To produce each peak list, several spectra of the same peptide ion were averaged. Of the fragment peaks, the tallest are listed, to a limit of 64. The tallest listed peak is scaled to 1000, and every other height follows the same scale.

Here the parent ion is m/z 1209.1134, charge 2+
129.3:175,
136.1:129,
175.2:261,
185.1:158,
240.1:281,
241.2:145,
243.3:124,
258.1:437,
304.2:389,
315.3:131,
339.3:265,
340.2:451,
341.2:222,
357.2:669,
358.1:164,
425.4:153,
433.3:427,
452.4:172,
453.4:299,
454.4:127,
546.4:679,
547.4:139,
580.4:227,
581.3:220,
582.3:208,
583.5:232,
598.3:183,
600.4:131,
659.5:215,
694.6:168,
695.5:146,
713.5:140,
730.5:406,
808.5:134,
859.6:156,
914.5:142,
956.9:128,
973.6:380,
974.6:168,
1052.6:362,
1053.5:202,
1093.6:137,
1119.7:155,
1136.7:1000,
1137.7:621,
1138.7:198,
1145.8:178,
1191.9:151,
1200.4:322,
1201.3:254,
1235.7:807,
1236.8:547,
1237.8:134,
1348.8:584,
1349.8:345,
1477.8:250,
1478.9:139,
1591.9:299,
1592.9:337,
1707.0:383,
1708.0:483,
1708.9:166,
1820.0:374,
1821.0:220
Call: QEVLQLDNEIVYNEAIIEER
Estimated confidence: very high, 99%
Modifications: none
Molecular formula: C105H169N27O38
Calculated mass: 2416.2122 Da
Peaks accounted for: 136.1 = imm. Y, 175.2 = y1, 240.1 = b2-H2O, 258.1 = b2, 304.2 = y2, 339.3 = b3-H2O, 340.2 = b3-NH3, 357.2 = b3, 358.1 = b3 isotope, 433.3 = y3, 452.4 = b4-H2O, 453.4 = b4-NH3, 546.4 = y4, 547.4 = y4 isotope, 580.4 = b5-H2O, 598.3 = b5, 659.5 = y5, 713.5 = y6-NH3, 730.5 = y6, 808.5 = b7-H2O, 859.6 = y7, 973.6 = y8, 1052.6 = b9-NH3, 1053.5 = b9-NH3 isotope, 1119.7 = y9-NH3, 1136.7 = y9, 1137.7 = y9 isotope, 1200.4 = precursor-H2O++, 1235.7 = y10, 1236.8 = y10 isotope, 1348.8 = y11, 1349.8 = y11 isotope, 1477.8 = y12, 1478.9 = y12 isotope, 1591.9 = y13, 1592.9 = y13 isotope, 1707.0 = y14, 1708.0 = y14 isotope, 1820.0 = y15, 1821.0 = y15 isotope

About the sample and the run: The analysed material came from Zea mays. Tandem mass spectra were obtained by HCD. MS2 resolution: low (0.5 m/z tolerance).